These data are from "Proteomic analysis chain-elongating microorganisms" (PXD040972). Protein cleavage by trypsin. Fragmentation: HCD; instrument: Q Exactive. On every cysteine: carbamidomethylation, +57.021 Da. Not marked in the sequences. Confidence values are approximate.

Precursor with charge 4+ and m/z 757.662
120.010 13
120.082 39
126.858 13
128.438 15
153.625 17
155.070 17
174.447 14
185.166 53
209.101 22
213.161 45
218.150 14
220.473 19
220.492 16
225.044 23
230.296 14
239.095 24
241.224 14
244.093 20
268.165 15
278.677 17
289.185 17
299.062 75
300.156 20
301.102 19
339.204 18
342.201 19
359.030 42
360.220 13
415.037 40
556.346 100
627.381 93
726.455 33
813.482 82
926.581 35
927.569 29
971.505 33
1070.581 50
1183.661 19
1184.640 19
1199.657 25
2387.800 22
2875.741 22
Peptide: LVELGVSASDVLVVGGEGFSDALSVAPVAAAK (prob. 90%)
PTMs: none; Formula: C135H223N33O45; Calculated monoisotopic mass: 3026.6176 Da; Intensity explained: 61%; Cleavages seen: 14 of 31; Neutral mass: 3026.619 Da; Stretches of unproven order: L1-V2, L4-D10, V13-F19, S20-A22, P27-V28, A31-K32
Explained peaks: 120.082 (immonium F) | 185.166 (a(2)) | 213.161 (b(2)) | 218.150 (y(2)) | 244.093 (internal GGE) | 268.165 (internal VAP) | 278.677 (y(6)++) | 289.185 (y(3)) | 300.156 (internal ELG) | 339.204 (internal APVA) | 342.201 (b(3)) | 360.220 (y(4)) | 556.346 (y(6)) | 627.381 (y(7)) | 726.455 (y(8)) | 813.482 (y(9)) | 926.581 (y(10)) | 971.505 (b(10)) | 1070.581 (b(11)) | 1183.661 (b(12)) | 1199.657 (y(13))